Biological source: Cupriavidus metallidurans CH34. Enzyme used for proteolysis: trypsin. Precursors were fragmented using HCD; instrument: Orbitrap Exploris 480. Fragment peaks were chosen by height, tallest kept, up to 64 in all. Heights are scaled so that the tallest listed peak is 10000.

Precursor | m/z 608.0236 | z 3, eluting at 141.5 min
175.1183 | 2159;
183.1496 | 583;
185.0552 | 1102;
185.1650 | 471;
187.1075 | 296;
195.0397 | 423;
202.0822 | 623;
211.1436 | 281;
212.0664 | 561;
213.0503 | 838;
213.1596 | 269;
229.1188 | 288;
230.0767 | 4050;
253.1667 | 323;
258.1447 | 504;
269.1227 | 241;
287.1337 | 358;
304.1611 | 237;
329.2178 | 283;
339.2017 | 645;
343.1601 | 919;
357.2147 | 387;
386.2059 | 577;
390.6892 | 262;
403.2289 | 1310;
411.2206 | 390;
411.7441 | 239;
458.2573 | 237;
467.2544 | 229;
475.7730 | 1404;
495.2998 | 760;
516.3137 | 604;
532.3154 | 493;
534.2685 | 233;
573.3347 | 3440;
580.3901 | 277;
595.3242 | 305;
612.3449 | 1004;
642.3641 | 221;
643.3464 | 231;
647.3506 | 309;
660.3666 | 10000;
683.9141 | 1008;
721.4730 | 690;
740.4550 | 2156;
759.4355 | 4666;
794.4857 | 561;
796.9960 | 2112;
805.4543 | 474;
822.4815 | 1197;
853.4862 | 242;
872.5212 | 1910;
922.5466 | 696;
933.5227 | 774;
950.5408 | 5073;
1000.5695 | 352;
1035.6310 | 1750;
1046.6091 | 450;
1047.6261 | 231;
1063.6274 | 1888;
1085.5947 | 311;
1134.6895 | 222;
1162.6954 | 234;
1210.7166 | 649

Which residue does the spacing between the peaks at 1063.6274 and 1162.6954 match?
The gap equals 99.0680 and corresponds to valine (V), which has a residue mass of 99.0684.

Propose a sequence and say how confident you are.
DNLLRPLQIVSGIVER (99%)

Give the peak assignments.
175.1183: y1, 183.1496: int PL-28, 185.1650: int IV-28, 187.1075: int VS, 202.0822: a2, 211.1436: int PL, 212.0664: b2-18, 213.0503: b2-17, 213.1596: int IV, 229.1188: int VE, 230.0767: b2, 258.1447: int SGI, 287.1337: y2-17, 304.1611: y2, 339.2017: int PLQ, 343.1601: b3, 357.2147: int IVSG, 386.2059: y3-17, 403.2289: y3, 411.7441: b7^2, 475.7730: b8^2, 495.2998: int RPLQ, 516.3137: y4, 532.3154: b9^2, 573.3347: y5, 595.3242: b5-17, 612.3449: b5, 643.3464: y6-17, 660.3666: y6, 683.9141: y12^2, 740.4550: y13^2, 759.4355: y7, 794.4857: a7, 796.9960: y14^2, 805.4543: b7-17, 822.4815: b7, 872.5212: y8, 922.5466: a8, 933.5227: b8-17, 950.5408: b8, 1000.5695: y9, 1035.6310: a9, 1063.6274: b9, 1162.6954: b10, 1210.7166: y11